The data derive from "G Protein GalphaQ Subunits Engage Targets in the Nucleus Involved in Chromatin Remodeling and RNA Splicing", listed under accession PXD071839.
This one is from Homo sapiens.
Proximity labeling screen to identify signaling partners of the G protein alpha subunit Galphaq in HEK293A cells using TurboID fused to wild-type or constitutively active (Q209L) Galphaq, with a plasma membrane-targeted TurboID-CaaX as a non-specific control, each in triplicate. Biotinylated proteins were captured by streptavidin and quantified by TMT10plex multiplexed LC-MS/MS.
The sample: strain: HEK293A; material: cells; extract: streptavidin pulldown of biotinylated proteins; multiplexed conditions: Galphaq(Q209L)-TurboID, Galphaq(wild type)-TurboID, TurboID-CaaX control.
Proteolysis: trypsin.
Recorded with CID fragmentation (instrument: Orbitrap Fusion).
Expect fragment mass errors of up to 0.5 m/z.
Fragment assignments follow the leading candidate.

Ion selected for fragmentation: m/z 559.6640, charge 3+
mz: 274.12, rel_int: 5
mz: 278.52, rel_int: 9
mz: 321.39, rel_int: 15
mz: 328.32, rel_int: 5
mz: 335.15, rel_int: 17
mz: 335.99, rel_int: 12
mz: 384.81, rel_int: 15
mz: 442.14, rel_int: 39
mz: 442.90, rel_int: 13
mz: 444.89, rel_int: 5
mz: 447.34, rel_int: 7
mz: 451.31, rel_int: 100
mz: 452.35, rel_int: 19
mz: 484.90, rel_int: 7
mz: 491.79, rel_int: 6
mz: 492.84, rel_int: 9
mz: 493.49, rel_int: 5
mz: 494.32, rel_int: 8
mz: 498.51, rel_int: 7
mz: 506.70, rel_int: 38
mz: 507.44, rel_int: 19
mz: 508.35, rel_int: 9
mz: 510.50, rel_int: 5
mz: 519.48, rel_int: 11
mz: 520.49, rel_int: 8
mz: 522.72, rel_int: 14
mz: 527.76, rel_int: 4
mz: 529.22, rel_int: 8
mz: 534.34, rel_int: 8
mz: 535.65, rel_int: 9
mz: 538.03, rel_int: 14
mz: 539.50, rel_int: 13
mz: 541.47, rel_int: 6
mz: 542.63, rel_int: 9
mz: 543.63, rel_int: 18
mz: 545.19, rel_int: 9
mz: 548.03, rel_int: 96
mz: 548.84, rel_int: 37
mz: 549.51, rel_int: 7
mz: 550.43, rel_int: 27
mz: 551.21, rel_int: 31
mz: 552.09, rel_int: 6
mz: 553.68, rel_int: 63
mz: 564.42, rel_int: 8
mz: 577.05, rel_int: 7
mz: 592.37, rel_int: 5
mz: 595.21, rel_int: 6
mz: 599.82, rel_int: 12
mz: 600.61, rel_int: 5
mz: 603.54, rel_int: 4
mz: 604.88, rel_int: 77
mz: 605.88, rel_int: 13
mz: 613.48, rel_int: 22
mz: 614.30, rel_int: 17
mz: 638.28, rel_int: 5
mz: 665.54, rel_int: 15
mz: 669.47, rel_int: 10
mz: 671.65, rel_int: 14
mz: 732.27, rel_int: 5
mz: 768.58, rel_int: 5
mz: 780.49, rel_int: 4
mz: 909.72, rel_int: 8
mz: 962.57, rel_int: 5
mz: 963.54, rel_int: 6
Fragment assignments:
m/z 451.31: y1
m/z 604.88: b8-H2O^2
m/z 553.68: prec-H2O^3
m/z 442.14: b5^2 or b1
m/z 506.70: b6^2
m/z 452.35: y1 13C
m/z 335.15: b3^2
m/z 665.54: y3
m/z 384.81: b4^2
m/z 669.47: b3
m/z 564.42: y2
m/z 768.58: b4
Putative peptide: [+304.2071]-HNIVDETLK[+304.2071] - 98%
Formula: C62[13C]14H127N15[15N]4O22; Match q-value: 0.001; Precursor neutral mass: 1675.970 Da